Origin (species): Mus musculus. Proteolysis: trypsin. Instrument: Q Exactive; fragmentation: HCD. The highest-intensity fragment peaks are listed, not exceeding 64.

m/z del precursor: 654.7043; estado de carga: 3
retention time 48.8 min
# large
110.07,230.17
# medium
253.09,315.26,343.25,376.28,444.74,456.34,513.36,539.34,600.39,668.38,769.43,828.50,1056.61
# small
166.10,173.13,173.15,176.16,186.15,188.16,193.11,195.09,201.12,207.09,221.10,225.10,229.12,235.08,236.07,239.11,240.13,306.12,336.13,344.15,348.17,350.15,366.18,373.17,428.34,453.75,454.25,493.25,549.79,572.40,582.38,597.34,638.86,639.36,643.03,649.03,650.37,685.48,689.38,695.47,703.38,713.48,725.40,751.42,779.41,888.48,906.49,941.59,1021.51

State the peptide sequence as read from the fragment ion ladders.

Precursor (3+) at m/z 654.7043: neutral mass 1961.091 Da.

The y-ion series, read from the C-terminus, with a start of 19.018 (water plus a proton):
y1 376.28: +357.26 = K(+229.16)
y2 539.34: +163.06 = Y
y3 668.38: +129.04 = tentatively E
y4 769.43: +101.05 = T
y5 906.49: +137.06 = H
y6 1021.51: +115.02 = D
Step from the final y ion to the whole peptide (MH+): 940.59 = an unresolved gap

b series | from N-terminus | start H+ (1.007):
b1 343.25: +342.24 = L/I with the terminal +229.16
b2 456.34: +113.09 = L/I
b3 513.36: +57.02 = G
b4 600.39: +87.03 = S
b5 713.48: +113.09 = L/I
b6 828.50: +115.02 = D
b7 941.59: +113.09 = L/I
b8 1056.61: +115.02 = D

Result: (+229.16)-LLGSLDLDHT(129.04 Da)YK(+229.16), incomplete where a mass is shown. L stands for leucine or isoleucine, which have the same mass.

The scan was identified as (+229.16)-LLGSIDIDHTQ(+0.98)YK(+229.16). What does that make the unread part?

129.04 = Q(+0.98) (calculated 129.043)
The whole peptide comes to 1961.088 Da, against 1961.091 measured.

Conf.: confident
Peaks accounted for: 110.07 imm(H); 173.13 internal SI-CO; 201.12 internal SI; 221.10 internal HT-H2O; 225.10 internal DH-CO; 229.12 internal ID; 230.17 tag ion; 239.11 internal HT; 253.09 internal DH; 315.26 a1; 343.25 b1; 344.15 internal DID; 366.18 internal IDH; 373.17 internal GSID; 376.28 y1; 428.34 a2; 444.74 y5-H2O²⁺; 453.75 y5²⁺; 454.25 y5²⁺ M+1; 456.34 b2; 513.36 b3; 539.34 y2; 572.40 a4; 582.38 b4-H2O; 597.34 b9²⁺; 600.39 b4; 638.86 b10-H2O²⁺; 639.36 b10-H2O²⁺ M+1; 649.03 precursor-NH3³⁺; 650.37 y3-H2O; 668.38 y3; 685.48 a5; 695.47 b5-H2O; 703.38 b11-H2O²⁺; 713.48 b5; 751.42 y4-H2O; 769.43 y4; 828.50 b6; 888.48 y5-H2O; 906.49 y5; 941.59 b7; 1021.51 y6; 1056.61 b8